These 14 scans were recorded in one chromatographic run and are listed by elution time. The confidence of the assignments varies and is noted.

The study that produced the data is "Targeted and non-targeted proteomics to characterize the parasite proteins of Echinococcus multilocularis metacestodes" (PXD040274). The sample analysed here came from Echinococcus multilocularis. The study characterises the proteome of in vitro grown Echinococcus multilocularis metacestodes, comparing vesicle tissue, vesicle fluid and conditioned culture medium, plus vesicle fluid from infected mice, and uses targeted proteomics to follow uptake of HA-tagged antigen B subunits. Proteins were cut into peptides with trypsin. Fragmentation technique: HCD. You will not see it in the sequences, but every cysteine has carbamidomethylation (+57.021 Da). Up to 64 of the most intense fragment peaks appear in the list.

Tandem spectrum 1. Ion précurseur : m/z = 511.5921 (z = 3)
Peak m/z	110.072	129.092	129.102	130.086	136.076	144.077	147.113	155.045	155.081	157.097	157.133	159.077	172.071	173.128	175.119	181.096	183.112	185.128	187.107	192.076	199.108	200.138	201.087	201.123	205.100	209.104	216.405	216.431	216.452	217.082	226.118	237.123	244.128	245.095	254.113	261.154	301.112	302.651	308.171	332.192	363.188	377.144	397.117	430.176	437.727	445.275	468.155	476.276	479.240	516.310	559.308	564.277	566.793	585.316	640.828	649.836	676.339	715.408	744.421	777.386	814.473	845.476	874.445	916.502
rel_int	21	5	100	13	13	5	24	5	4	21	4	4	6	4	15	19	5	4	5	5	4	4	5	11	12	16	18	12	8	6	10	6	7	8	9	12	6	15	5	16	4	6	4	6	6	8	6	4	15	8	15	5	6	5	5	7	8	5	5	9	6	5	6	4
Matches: unknown
Precursor neutral mass: 1531.754 Da

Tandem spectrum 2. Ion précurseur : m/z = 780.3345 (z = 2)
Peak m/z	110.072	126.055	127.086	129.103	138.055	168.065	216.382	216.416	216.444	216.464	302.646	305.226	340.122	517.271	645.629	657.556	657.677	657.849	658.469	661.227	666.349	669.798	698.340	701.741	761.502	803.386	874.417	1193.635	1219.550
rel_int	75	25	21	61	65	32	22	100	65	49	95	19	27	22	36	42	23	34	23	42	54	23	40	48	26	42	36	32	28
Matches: unknown
Precursor neutral mass: 1558.654 Da

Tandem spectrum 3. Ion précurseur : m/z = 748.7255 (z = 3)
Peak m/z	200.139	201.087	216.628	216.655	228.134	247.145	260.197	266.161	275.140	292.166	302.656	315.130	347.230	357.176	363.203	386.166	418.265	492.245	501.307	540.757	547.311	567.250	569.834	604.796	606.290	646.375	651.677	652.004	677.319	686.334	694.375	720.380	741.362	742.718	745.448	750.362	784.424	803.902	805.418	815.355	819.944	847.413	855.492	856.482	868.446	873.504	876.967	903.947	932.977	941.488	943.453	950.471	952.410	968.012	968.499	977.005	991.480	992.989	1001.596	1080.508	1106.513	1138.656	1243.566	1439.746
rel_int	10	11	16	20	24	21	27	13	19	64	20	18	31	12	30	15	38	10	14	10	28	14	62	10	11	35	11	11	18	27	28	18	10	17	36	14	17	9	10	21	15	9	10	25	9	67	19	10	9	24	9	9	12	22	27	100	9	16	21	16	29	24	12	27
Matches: no reliable match
Precursor neutral mass: 2243.155 Da

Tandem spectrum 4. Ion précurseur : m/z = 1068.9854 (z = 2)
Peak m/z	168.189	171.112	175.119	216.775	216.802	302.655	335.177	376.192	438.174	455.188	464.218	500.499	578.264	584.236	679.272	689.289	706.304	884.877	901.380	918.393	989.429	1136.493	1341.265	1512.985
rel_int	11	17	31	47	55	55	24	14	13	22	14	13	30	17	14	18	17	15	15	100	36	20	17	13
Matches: no reliable match
Precursor neutral mass: 2135.956 Da

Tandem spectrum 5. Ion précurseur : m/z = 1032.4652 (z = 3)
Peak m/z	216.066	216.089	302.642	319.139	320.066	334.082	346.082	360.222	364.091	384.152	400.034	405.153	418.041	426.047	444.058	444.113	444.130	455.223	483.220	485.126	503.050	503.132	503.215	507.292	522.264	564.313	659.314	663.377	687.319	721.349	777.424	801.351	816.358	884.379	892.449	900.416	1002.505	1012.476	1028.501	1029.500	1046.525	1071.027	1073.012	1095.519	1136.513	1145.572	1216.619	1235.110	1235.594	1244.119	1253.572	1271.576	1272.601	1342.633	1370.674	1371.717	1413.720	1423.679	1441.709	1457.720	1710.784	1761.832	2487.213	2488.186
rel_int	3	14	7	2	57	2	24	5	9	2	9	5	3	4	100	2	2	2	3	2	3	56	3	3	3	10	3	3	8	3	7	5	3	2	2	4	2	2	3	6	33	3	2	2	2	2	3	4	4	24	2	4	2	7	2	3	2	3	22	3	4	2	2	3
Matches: no peptide assigned
Precursor neutral mass: 3094.374 Da

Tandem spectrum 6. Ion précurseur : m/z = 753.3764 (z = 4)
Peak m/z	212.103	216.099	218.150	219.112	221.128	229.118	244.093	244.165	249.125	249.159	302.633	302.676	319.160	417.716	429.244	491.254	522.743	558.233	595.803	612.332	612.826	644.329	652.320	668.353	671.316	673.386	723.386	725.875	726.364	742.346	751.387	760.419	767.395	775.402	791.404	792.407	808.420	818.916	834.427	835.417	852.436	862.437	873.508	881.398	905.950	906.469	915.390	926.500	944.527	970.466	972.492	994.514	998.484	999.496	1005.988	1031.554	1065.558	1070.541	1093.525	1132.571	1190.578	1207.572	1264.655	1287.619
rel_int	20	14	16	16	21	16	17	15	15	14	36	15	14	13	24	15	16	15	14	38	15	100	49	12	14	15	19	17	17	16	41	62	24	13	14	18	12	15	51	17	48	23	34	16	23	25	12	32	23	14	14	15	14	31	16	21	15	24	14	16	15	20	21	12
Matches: unassigned
Precursor neutral mass: 3009.476 Da

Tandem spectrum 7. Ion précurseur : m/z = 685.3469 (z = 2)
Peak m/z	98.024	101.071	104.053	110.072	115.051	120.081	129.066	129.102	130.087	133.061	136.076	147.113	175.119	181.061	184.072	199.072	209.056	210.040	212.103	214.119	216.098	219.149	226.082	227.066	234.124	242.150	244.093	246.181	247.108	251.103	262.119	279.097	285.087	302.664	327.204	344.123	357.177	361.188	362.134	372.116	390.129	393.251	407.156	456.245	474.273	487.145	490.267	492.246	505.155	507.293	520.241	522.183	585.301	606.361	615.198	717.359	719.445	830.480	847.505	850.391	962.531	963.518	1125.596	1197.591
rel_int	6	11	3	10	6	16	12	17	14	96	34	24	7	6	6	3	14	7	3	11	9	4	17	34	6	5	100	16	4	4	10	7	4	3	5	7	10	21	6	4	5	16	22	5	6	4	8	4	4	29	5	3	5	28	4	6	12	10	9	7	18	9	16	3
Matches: none found
Precursor neutral mass: 1368.679 Da

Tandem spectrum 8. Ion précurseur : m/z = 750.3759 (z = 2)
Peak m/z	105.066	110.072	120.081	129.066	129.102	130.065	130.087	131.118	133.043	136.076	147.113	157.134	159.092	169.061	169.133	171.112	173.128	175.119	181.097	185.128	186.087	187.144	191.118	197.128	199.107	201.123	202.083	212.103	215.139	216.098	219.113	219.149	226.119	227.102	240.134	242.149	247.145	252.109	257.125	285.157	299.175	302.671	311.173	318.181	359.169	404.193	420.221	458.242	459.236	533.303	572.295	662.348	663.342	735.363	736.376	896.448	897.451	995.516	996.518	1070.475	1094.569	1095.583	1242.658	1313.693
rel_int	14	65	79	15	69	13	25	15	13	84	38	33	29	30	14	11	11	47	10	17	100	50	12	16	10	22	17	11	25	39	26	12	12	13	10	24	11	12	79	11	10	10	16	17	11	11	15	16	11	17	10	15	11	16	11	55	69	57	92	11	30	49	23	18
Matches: unassigned
Precursor neutral mass: 1498.737 Da
Seems to contain ions of: GQAFVVFSEISSAR (2+, m/z 749.39): y1 175.119, b2 186.087, b3 257.125, b4 404.193, y4 420.221, y5 533.303, y6 662.348, y8 896.448, y9 995.516

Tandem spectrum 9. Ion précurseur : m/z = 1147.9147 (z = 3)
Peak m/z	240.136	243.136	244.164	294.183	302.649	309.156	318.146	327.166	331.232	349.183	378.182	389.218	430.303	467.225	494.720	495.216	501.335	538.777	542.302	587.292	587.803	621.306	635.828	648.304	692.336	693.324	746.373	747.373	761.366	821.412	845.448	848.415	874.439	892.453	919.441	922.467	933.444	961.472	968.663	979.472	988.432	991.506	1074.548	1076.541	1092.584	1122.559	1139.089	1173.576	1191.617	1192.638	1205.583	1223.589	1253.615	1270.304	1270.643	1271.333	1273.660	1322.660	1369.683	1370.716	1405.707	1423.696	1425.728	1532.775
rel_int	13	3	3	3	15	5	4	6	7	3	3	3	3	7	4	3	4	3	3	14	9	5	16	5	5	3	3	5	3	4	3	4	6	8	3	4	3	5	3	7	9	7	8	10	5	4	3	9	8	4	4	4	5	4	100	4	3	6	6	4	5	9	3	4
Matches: not identified
Precursor neutral mass: 3440.722 Da

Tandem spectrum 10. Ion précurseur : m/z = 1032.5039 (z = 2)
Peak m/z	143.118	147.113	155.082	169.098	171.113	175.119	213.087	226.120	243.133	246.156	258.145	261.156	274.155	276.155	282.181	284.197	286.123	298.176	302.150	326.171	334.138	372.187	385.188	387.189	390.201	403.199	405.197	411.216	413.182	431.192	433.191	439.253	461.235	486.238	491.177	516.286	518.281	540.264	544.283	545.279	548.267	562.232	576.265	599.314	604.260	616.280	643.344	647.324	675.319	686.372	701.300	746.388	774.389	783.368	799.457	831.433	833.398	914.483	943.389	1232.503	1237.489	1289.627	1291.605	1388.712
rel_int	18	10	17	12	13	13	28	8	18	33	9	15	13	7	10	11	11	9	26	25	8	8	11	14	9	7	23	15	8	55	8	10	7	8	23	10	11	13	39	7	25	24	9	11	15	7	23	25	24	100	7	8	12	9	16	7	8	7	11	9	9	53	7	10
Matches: no confident match
Precursor neutral mass: 2062.993 Da

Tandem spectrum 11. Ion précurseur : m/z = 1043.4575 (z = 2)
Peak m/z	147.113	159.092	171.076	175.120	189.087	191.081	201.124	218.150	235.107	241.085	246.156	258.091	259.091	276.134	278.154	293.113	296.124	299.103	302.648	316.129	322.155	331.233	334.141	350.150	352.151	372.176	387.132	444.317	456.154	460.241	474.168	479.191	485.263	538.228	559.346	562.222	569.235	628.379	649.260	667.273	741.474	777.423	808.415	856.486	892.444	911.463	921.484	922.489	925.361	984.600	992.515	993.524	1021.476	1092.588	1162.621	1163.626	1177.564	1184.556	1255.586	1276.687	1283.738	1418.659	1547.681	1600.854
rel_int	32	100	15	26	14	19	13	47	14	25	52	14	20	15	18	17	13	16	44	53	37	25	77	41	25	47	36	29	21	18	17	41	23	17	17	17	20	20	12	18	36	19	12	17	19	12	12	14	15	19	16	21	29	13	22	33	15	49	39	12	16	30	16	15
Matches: none found
Precursor neutral mass: 2084.900 Da

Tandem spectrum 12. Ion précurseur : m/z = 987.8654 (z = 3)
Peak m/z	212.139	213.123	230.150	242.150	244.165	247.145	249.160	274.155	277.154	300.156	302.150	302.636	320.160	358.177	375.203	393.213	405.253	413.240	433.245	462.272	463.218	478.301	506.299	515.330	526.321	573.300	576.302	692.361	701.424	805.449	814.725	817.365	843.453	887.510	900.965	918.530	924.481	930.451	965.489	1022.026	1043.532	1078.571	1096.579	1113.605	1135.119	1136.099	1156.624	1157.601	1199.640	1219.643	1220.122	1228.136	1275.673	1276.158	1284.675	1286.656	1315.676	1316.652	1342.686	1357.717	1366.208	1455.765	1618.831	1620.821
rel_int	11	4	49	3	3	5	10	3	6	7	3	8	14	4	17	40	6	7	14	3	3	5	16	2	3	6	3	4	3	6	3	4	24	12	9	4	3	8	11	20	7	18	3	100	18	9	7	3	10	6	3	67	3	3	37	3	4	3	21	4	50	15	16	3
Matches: unknown
Precursor neutral mass: 2960.574 Da

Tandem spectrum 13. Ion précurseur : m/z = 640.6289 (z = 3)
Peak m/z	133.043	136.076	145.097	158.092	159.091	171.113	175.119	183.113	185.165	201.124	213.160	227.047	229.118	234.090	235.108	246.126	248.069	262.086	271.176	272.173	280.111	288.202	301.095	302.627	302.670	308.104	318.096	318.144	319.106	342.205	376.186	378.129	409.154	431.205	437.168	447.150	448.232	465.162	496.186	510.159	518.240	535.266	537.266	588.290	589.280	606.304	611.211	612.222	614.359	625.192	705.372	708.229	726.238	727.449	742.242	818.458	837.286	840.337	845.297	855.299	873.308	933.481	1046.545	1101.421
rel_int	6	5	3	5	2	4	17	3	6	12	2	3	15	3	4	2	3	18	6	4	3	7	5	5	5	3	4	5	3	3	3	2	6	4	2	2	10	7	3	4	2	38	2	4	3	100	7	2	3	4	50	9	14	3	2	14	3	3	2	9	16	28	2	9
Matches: unknown
Precursor neutral mass: 1918.865 Da

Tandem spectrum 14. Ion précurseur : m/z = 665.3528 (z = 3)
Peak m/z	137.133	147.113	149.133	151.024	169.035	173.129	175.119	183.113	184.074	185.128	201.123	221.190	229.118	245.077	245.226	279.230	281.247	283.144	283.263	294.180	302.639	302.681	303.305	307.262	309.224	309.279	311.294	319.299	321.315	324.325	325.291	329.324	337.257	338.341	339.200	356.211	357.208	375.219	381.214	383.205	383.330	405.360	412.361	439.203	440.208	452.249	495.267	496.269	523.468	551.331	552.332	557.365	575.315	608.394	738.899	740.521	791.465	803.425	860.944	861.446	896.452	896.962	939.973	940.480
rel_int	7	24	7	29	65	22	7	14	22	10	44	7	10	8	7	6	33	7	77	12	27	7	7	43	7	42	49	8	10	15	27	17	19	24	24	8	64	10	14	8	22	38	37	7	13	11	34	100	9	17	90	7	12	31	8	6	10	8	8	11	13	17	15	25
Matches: no peptide assigned
Precursor neutral mass: 1993.037 Da